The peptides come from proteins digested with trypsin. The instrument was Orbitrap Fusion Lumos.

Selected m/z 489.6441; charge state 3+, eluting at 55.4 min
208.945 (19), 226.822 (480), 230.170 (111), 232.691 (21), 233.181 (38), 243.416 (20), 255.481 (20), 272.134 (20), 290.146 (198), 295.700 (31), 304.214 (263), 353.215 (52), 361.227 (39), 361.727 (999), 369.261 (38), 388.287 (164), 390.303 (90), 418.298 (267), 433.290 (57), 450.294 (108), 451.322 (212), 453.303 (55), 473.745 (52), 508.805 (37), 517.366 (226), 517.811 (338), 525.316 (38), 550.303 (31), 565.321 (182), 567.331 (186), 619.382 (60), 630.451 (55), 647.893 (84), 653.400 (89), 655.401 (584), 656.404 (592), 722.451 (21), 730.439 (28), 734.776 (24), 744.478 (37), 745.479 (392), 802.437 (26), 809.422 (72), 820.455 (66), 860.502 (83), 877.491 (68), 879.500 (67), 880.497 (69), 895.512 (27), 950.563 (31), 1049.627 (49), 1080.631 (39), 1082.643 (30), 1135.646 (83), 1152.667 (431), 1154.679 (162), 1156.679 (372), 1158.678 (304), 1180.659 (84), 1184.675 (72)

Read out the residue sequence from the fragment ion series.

Precursor (3+) at m/z 489.6441: neutral mass 1465.910 Da.

y ladder, starting at 19.018 for water plus a proton, read from the C-terminus:
y1 451.322: +432.304 = K(+304.21)
y3 722.451: +271.129 = a gap that fits D + R (order open)
y5 950.563: +228.112 = a gap that fits D + L/I, or E + V, or M + P (order open)
y6 1049.627: +99.064 = V
MH+ - last y ion: 417.29 = L/I with the terminal +304.21

With a proton (1.007) as the starting point, the b ladder from the N-terminus reads:
b1 418.298: +417.291 = L/I with the terminal +304.21
b2 517.366: +99.068 = V
b3 630.451: +113.085 = L/I
b4 745.479: +115.028 = D
b5 860.502: +115.023 = D
Whole peptide (MH+, less water) minus the last b ion: 588.41 = a gap that fits K(+304.21) + R (order open)

From b 860.502, y 451.322 and the neutral mass: 156.10 = R

Peptide match (tmtpro)-LVLDDRK(tmtpro); calc. mass 1465.911 Da. The ladders do not distinguish L from I.

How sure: 0.99
Identified fragments:
361.727: y3++
745.479: b4+
418.298: b1+
304.214: y2++
517.366: b2+
451.322: y1+
390.303: a1+
860.502: b5+
820.455: y4-NH3+
630.451: b3+
353.215: y3-NH3++
1049.627: y6+
525.316: y6++
508.805: b6++
950.563: y5+
295.700: y2-NH3++
722.451: y3+